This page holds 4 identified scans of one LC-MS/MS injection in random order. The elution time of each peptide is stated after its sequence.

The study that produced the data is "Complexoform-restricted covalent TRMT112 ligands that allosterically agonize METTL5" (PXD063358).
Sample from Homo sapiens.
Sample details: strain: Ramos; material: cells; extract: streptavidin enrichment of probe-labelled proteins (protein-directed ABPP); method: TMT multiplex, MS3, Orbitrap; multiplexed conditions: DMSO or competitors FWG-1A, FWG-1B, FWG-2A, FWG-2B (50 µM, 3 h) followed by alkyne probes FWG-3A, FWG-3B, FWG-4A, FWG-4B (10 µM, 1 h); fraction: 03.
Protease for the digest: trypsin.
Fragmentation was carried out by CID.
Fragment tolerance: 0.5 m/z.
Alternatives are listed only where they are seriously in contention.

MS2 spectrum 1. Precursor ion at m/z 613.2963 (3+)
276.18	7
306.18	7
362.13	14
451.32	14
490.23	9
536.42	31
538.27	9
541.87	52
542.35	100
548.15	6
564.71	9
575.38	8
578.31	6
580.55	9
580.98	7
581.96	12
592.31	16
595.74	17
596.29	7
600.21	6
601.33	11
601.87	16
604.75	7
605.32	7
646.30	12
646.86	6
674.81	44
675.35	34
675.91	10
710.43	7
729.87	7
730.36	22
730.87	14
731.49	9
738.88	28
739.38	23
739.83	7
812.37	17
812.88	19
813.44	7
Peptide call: DVM[+15.9949]QGTDEHVVC[+57.0215]K[+304.2071] - 99%
Ion assignments: y2++ at 306.18, b3 at 362.13, y1 at 451.32, b4 at 490.23, y6++ at 538.27, y11+++ at 542.35, b10++ at 564.71, y7++ at 595.74, b11-H2O++ at 605.32, y8++ at 646.30, y9++ at 674.81, y3 at 710.43, y10-H2O++ at 729.87, y10++ at 738.88, y11++ at 812.88
RT: 23.5 min

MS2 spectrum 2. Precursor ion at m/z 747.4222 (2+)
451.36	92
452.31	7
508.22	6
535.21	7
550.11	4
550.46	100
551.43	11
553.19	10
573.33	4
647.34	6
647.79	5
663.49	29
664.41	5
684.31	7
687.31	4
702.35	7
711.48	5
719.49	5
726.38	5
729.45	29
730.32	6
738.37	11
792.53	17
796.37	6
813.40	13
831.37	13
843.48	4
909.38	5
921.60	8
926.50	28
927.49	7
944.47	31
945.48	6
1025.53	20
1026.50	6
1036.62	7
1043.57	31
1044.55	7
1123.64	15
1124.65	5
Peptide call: SLGLSDEEIVK[+304.2071] - 99%
Ion assignments: y1 at 451.36, y1 13C at 452.31, y2 at 550.46, y2 13C at 551.43, b6 at 573.33, y9++ at 647.34, y3 at 663.49, y3 13C at 664.41, b7-H2O at 684.31, b7 at 702.35, p-H2O++ at 738.37, y4 at 792.53, b8-H2O at 813.40, b8 at 831.37, y5 at 921.60, b9-H2O at 926.50, b9-H2O 13C at 927.49, b9 at 944.47, b9 13C at 945.48, b10-H2O at 1025.53, b10-H2O 13C at 1026.50, y6 at 1036.62, b10 at 1043.57, b10 13C at 1044.55, y7 at 1123.64, y7 13C at 1124.65
RT: 72.3 min

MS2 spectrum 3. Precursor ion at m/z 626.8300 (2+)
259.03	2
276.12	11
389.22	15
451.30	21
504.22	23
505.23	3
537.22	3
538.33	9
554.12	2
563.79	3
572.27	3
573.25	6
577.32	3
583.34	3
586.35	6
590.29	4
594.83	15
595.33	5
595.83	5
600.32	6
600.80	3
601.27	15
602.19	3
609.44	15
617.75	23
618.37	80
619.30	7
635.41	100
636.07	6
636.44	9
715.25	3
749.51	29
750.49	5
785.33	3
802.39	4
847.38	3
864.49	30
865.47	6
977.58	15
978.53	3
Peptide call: M[+15.9949]QLDNPSK[+304.2071] - 99%
Ion assignments: b2-NH3 at 259.03, b2 at 276.12, b3 at 389.22, y1 at 451.30, b4 at 504.22, b4 13C at 505.23, y2 at 538.33, a5 at 590.29, b5-H2O at 600.32, b5-NH3 at 601.27, b5-NH3 13C at 602.19, p-H2O++ at 617.75, y3 at 635.41, b6 at 715.25, y4 at 749.51, y4 13C at 750.49, b7-NH3 at 785.33, b7 at 802.39, y5-NH3 at 847.38, y5 at 864.49, y5 13C at 865.47, y6 at 977.58, y6 13C at 978.53
RT: 21.0 min

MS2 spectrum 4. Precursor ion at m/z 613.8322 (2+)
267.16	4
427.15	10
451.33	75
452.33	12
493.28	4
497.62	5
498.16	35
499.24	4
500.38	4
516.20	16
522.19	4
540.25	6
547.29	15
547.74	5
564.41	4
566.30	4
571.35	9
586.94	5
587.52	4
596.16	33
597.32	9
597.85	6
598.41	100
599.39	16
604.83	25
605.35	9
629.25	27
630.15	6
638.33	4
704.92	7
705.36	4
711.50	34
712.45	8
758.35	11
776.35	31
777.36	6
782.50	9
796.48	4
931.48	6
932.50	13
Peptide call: EEDAALFK[+304.2071] - 99%
Ion assignments: b4-H2O at 427.15, y1 at 451.33, y1 13C at 452.33, b5-H2O at 498.16, b5-H2O 13C at 499.24, b5 at 516.20, y2 at 598.41, y2 13C at 599.39, p-H2O++ at 604.83, b6 at 629.25, b6 13C at 630.15, y3 at 711.50, y3 13C at 712.45, b7-H2O at 758.35, b7 at 776.35, b7 13C at 777.36, y4 at 782.50
RT: 51.9 min